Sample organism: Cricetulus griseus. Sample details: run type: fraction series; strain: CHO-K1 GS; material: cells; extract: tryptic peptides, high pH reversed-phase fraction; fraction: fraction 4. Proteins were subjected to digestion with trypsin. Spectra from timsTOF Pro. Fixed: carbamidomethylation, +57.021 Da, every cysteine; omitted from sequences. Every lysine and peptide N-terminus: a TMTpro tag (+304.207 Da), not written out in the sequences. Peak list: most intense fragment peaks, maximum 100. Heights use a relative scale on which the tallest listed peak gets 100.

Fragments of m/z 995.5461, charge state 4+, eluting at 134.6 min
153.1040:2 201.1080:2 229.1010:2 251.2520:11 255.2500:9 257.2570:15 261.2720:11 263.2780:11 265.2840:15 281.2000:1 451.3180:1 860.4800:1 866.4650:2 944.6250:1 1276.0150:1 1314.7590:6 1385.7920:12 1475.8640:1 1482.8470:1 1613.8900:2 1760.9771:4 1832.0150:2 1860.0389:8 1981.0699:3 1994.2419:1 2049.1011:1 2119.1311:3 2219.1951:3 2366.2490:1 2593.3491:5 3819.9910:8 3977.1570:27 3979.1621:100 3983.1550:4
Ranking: {"RVIISAPSADAPMFVMGVNQDKYDNSLK": "very likely"}
PTMs: only the fixed ones; Formula: C158[13C]21H291N39[15N]6O51S2; Explained intensity: 51%; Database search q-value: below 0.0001; Order not fixed by the main ion series: R1-A6, P7-D10, M16-D21, K22-L27
Labelled peaks:
3979.16 precursor
1385.79 b11
1860.04 b15
1314.76 b10
1760.98 b14
2219.20 y14
1613.89 b13
2366.25 y15
944.63 b6
1482.85 b12
1475.86 y7
451.32 y1